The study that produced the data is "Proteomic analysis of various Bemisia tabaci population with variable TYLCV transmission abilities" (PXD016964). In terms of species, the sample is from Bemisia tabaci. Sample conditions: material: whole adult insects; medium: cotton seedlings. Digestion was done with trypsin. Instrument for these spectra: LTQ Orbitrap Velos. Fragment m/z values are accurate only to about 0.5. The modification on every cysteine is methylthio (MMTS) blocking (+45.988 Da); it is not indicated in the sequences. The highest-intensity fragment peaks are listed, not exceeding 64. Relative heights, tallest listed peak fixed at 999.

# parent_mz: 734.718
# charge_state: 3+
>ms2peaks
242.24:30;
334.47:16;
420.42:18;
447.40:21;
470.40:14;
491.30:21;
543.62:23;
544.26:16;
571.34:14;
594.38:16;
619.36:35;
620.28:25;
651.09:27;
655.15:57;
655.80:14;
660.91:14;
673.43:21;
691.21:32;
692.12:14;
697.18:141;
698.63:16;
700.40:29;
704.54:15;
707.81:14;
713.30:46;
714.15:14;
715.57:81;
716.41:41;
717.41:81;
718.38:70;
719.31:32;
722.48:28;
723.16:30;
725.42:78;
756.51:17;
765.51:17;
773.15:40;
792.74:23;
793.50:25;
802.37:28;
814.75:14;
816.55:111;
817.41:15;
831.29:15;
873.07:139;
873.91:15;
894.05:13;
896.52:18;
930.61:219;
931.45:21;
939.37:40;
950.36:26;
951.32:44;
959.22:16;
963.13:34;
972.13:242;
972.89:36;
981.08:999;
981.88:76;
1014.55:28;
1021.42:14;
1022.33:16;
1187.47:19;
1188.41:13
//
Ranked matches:
#1 LKTDLSDEITFHEEQIKR - very strong, 99%
Modifications: none | Backbone bonds with an ion: 12 of 17 | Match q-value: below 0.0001 | Taxon: Bemisia tabaci | Observed mass: 2201.132 Da | Stretches of unproven order: S6-D7, I9-F11, E14-I16
Fragment annotation:
mz,ion
242.24,b2+
651.09,y10++
673.43,y5+
697.18,y17+++
715.57,y11++
802.37,y6+
816.55,y13++
873.07,y14++
930.61,y15++
939.37,y7+
950.36,b16++
972.13,y16-H2O++
981.08,y16++
1014.55,b17++